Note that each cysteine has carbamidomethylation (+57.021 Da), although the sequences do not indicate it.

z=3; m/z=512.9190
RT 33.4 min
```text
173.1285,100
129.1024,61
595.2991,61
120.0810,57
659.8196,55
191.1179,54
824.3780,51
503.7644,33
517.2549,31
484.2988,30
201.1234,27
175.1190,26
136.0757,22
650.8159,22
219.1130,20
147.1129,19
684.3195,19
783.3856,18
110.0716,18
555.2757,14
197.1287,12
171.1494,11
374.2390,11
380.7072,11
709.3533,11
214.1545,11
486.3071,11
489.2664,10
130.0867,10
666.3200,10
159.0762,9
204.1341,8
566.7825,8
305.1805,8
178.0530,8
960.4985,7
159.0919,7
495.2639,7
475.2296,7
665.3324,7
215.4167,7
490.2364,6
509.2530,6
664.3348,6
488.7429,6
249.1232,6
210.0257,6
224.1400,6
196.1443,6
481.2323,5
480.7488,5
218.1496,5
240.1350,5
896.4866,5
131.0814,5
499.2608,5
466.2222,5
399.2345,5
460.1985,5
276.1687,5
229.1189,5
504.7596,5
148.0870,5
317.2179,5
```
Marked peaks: 120.0810: imm F, 175.1190: y1, 191.1179: a2, 219.1130: b2, 276.1687: y2, 380.7072: y6^2, 488.7429: y8^2, 517.2549: y9^2, 595.2991: y11^2, 650.8159: y12-H2O^2, 659.8196: y12^2
Matches:
1. AFEGVGTDNDRVTR	99%
Elemental formula: C63H101N21O24; Calculated monoisotopic mass: 1535.7328 Da; Mass error: +1.5 ppm; Share of listed intensity explained: 33%; Bonds covered: 7 of 13; Measured neutral mass: 1535.735 Da

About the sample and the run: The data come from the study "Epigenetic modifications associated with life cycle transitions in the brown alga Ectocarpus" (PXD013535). Organism: Ectocarpus siliculosus. Sample details: strain: Ec32; material: histones from isolated nuclei; extract: acid-extracted histones, SDS-PAGE gel band, protease digest. Digest: trypsin. The peptide ions were fragmented by HCD; the mass spectrometer was Q Exactive HF-X.